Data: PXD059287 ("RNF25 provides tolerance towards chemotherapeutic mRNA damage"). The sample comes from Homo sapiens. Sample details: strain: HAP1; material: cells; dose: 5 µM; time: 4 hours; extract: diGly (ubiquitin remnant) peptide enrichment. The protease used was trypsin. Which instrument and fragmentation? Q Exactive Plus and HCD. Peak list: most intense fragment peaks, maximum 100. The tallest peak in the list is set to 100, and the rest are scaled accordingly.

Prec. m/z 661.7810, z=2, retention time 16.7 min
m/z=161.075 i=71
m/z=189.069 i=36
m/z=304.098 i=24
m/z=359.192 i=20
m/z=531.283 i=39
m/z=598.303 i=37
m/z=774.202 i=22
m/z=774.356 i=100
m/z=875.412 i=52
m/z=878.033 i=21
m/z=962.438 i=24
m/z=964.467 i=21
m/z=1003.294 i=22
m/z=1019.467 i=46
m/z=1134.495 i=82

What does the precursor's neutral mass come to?
1321.547 Da, which is the difference m/z − 1.00728 multiplied by 2.

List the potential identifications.
GMDGSTNETASSR[Label:13C(6)15N(4)]
Probability: 0.99
Alternative assignments: none close

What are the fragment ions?
a2 = 161.08; b2 = 189.07; b3 = 304.10; y3 = 359.19; y5 = 531.28; y7 = 774.36; y8 = 875.41; y9 = 962.44; y10 = 1019.47; y11 = 1134.50

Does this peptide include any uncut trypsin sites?
Zero missed sites.